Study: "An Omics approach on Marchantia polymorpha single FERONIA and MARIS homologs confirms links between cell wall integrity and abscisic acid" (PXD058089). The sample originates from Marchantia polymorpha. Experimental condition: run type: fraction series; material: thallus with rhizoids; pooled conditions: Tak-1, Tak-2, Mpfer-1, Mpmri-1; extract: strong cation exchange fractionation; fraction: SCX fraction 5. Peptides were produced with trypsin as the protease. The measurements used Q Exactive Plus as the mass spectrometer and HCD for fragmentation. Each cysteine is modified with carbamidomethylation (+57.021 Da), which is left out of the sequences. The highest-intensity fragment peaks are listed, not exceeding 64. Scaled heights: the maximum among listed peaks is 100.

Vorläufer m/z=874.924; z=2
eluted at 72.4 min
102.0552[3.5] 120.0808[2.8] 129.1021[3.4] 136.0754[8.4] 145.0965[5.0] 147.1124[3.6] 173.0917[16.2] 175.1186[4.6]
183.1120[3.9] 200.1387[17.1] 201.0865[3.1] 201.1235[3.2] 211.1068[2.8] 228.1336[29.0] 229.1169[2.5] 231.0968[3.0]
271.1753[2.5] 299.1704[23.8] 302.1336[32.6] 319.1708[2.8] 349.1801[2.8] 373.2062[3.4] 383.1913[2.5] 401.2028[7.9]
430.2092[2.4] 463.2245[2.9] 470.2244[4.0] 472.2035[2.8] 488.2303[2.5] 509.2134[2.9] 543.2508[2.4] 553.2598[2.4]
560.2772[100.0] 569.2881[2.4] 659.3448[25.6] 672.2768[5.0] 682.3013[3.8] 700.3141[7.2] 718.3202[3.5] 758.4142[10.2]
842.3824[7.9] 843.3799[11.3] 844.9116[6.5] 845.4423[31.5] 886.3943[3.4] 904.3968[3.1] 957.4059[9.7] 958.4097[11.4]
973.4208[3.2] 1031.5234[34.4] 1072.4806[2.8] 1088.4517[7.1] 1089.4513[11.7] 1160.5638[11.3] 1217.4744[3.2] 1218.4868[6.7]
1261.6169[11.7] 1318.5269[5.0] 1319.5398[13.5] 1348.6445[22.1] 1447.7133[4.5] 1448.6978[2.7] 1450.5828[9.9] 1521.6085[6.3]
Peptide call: TAEVSTEWSVVPGSSGR, almost certain, 99%
Modifications: none
Chemical formula: C74H117N21O28
Matched intensity: 62%
Bonds covered: 13 of 16
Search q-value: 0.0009
Protein's organism: Marchantia polymorpha
Fragment annotation: y1 (175.1186) | y3 (319.1708) | y5 (463.2245) | y6 (560.2772) | y7 (659.3448) | y8 (758.4142) | y9 (845.4423) | y10 (1031.5234) | y11 (1160.5638) | y12 (1261.6169) | y13 (1348.6445) | y14 (1447.7133) | b2 (173.0917) | b3 (302.1336) | b4 (401.2028) | b5 (488.2303) | b7 (718.3202) | b8 (904.3968) | y6-NH3 (543.2508) | b4-H2O (383.1913) | b5-H2O (470.2244) | b7-H2O (700.3141) | b8-H2O (886.3943) | b9-H2O (973.4208) | a2 (145.0965) | a4 (373.2062) | internal AE (201.0865) | internal EV-CO (201.1235) | internal EV-H2O (211.1068) | internal EV (229.1169) | internal TE (231.0968) | immonium E (102.0552)